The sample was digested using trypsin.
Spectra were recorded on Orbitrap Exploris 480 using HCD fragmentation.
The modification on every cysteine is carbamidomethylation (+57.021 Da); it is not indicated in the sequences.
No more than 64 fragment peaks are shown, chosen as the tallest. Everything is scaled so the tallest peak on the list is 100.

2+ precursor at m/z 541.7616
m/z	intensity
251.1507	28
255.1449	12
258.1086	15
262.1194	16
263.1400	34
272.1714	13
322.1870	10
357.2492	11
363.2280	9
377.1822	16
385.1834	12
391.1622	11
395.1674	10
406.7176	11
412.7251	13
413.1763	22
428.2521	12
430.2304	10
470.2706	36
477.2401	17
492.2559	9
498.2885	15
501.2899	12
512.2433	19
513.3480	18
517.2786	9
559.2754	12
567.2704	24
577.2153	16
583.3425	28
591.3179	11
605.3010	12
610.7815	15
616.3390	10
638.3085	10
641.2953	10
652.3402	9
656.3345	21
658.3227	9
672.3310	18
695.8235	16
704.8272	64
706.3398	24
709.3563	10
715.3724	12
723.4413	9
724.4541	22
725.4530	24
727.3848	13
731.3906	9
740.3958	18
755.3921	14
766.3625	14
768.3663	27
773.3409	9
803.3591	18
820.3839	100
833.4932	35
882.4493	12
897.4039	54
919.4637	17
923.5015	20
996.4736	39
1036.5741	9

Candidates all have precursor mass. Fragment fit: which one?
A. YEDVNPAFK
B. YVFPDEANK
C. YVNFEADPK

Best fit: C
Ion matches (b and y): 1 for A, 3 for B and 7 for C.

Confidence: 99%
Peak annotations: {"y4": 430.2304, "y5": 559.2754, "y6": 706.3398, "y7": 820.3839, "y8": 919.4637, "b2": 263.1400, "b3": 377.1822, "y7-NH3": 803.3591}